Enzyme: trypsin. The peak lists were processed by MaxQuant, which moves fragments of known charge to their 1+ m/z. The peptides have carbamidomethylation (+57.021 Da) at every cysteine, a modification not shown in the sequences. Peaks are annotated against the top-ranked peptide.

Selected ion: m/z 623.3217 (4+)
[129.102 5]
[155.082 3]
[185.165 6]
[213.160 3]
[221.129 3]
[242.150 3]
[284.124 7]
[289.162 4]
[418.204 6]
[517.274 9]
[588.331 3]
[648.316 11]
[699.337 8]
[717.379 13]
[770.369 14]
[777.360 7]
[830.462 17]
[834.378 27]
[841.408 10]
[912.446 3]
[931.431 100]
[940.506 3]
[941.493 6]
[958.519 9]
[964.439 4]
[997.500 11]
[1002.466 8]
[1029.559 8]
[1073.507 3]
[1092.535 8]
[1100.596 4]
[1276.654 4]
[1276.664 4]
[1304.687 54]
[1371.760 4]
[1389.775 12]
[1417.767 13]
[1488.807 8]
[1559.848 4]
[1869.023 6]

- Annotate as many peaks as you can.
  y2 = 289.162; y3 = 418.204; y4 = 517.274; y5 = 648.316; y6 = 777.360; y7 = 834.378; y8 = 931.431; y9 = 1002.466; y10 = 1073.507; b2 = 213.160; b12 = 1304.687; b13 = 1417.767; b14 = 1488.807; b15 = 1559.848; a2 = 185.165; a13 = 1389.775; internal PG = 155.082; internal GIA = 242.150; internal PGE = 284.124

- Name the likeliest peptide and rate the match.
  VIKPHDILDTDGIAAPGEMVENR
Reliability: very strong, 99%